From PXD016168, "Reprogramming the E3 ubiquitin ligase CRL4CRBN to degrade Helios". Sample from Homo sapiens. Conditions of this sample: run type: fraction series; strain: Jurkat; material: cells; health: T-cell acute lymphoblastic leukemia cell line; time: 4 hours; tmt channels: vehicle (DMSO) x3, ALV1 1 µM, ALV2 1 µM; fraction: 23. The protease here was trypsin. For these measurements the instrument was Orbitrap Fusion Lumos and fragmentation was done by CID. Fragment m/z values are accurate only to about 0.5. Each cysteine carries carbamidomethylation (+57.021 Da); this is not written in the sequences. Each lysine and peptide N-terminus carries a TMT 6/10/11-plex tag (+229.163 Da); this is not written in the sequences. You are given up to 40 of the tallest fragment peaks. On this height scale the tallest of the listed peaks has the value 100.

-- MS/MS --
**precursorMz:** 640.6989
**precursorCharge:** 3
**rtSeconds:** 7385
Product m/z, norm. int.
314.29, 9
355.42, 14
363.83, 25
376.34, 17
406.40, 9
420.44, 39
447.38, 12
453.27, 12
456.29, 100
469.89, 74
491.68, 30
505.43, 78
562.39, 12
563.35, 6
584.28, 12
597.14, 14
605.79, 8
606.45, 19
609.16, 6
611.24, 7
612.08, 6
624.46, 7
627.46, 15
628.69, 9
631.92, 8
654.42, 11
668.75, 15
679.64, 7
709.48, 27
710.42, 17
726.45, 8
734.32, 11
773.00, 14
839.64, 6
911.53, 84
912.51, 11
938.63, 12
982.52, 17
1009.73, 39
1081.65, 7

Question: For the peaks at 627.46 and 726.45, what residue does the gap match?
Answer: The match is valine (V): gap 98.99, residue mass 99.07.

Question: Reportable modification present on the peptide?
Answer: None.

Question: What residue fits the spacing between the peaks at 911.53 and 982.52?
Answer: Between the peaks lies a gap of 70.99, matching alanine (A), for which the residue mass is 71.04.

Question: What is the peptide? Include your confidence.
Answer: IFHVIVAPCYDK
Posterior probability: 99%

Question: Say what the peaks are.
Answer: y(1) (376.34), y(3) (654.42), y(5) (911.53), y(5)^2+ (456.29), y(6) (982.52), y(6)^2+ (491.68), y(7) (1081.65), b(3) (627.46), b(3)^2+ (314.29), b(4) (726.45), b(4)^2+ (363.83), b(5) (839.64), b(5)^2+ (420.44), b(6) (938.63), b(6)^2+ (469.89), b(7) (1009.73), b(7)^2+ (505.43), b(11)^2+ (773.00), y(5) M+1 (912.51)

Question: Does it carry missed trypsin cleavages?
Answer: The peptide contains none.